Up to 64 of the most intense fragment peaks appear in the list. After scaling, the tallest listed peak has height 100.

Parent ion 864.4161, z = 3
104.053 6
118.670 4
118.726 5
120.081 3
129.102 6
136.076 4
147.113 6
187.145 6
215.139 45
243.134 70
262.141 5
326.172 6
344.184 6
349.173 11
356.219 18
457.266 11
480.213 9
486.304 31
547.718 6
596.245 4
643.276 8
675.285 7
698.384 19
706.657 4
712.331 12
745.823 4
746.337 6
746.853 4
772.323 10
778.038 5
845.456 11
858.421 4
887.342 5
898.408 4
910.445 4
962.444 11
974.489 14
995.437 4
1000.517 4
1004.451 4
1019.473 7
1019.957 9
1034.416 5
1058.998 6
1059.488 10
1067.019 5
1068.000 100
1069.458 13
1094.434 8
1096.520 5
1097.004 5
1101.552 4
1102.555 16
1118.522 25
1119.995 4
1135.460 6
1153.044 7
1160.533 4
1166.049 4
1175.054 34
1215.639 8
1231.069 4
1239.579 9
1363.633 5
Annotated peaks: y1 +K 147.113, y2 +D 262.141, y3 +S 349.173, y4 +M 480.213, y5 +Y 643.276, y6 +E 772.323, y7 +D 887.342, y8 +F 1034.416, y9 +T 1135.460, y14 2+ 898.408, y16 2+ +GA 962.444, y17 2+ +N 1019.473, y18 2+ +P 1068.000, y19 2+ +T 1118.522, y20 2+ +L 1175.054, y21 2+ +E 1239.579, b2 +IE 243.134, b3 +L 356.219, b4 +T 457.266, y1-H2O 129.102, y18-NH3 2+ 1059.488, y20-H2O 2+ 1166.049, y21-NH3 2+ 1231.069, a2 215.139, parent-H2O 3+ 858.421, int ELT-H2O 326.172, int ELT 344.184, imm. M 104.053, imm. F 120.081, imm. Y 136.076
Match: IELTPNGAIDRYLTFDEYMSDK, 99%
Monoisotopic mass: 2590.2261 Da; Mass error: +0.1 ppm; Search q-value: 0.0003; From protein: Probable ATP-binding protein YbiT (Celly_2667, F0R9Y9); Residues: 507-528; Order taken from the database: G7-A8, I9-L13

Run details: Species in the dataset: Cellulophaga lytica and Pseudosulfitobacter pseudonitzschiae. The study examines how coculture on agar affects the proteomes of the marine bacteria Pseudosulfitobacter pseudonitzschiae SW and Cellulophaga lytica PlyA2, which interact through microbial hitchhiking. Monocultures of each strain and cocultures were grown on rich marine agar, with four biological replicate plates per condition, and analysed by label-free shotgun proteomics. Sample conditions: material: cells from agar colonies; medium: RMAR agar (1.2% agar). Proteins were cut into peptides with trypsin. MS/MS on Orbitrap Exploris 480, fragmentation by HCD.